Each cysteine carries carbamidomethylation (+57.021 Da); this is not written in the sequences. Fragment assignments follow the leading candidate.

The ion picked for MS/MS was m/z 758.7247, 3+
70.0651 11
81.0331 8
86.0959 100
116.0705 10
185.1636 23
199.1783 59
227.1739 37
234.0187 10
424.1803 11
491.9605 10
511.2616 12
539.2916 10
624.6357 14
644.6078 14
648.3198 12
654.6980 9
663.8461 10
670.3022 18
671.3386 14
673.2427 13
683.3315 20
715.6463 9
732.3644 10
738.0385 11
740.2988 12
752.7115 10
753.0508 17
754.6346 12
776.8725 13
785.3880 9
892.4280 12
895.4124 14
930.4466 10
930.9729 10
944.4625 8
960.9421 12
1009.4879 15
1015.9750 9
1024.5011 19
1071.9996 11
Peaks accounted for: none
Best candidate: unknown
Precursor neutral mass: 2273.152 Da

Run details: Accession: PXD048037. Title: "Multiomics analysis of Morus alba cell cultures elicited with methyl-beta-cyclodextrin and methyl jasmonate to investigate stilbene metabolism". Origin (species): Morus alba. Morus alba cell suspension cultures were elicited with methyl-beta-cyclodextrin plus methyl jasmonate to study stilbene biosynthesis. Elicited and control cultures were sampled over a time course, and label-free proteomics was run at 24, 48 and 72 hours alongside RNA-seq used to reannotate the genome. Sample details: material: suspension culture cells; extract: total protein, phenol extraction, tryptic digest; treatment: control (unelicited); time: 24 h. The proteins had been digested by trypsin. The peptide ions were fragmented by CID; the mass spectrometer was 6550 iFunnel Q-TOF LC/MS.